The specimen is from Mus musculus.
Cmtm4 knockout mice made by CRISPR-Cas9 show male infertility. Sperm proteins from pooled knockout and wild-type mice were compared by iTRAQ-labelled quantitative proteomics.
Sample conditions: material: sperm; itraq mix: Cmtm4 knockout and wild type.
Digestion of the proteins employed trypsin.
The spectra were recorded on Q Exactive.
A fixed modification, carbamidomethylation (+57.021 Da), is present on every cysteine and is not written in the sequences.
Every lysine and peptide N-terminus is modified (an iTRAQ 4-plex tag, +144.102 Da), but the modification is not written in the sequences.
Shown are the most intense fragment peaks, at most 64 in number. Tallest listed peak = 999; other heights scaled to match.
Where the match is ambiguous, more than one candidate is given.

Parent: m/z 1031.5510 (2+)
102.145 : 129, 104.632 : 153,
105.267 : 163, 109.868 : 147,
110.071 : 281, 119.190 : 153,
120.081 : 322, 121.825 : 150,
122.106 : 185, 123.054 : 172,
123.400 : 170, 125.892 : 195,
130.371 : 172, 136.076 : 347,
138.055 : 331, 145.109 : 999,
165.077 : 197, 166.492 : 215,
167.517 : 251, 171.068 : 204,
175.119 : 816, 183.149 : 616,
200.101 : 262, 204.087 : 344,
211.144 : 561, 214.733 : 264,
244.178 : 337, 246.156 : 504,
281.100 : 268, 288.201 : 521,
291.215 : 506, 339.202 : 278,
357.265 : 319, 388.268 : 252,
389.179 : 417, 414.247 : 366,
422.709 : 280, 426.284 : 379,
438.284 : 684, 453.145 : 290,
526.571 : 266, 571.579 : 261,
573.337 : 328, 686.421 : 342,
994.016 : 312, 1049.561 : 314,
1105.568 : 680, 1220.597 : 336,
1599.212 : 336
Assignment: VLSELGVDAQSLSAMEIR (confidence 90%)
Molecular formula: C85[13C]3H152N23[15N]O30S
Precursor error: -1.1 ppm
Explained intensity: 31%
Bonds covered: 8 of 17
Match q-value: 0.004
Protein match: Isoleucine--tRNA ligase, mitochondrial (Iars2, Q8BIJ6)
Position in protein: 164-181
Measured neutral mass: 2061.087 Da
Order taken from the database: S3-E4, G6-V7, A9-E16
Marked peaks:
102.145 : 129 none, 104.632 : 153 none,
105.267 : 163 none, 109.868 : 147 none,
110.071 : 281 none, 119.190 : 153 none,
120.081 : 322 none, 121.825 : 150 none,
122.106 : 185 none, 123.054 : 172 none,
123.400 : 170 none, 125.892 : 195 none,
130.371 : 172 none, 136.076 : 347 none,
138.055 : 331 none, 145.109 : 999 cleaved tag,
165.077 : 197 none, 166.492 : 215 none,
167.517 : 251 none, 171.068 : 204 none,
175.119 : 816 y1, 183.149 : 616 none,
200.101 : 262 none, 204.087 : 344 none,
211.144 : 561 none, 214.733 : 264 none,
244.178 : 337 b1, 246.156 : 504 none,
281.100 : 268 none, 288.201 : 521 y2,
291.215 : 506 none, 339.202 : 278 none,
357.265 : 319 b2, 388.268 : 252 none,
389.179 : 417 none, 414.247 : 366 none,
422.709 : 280 none, 426.284 : 379 b3-H2O,
438.284 : 684 none, 453.145 : 290 none,
526.571 : 266 none, 571.579 : 261 none,
573.337 : 328 b4, 686.421 : 342 b5,
994.016 : 312 none, 1049.561 : 314 none,
1105.568 : 680 y10, 1220.597 : 336 y11,
1599.212 : 336 none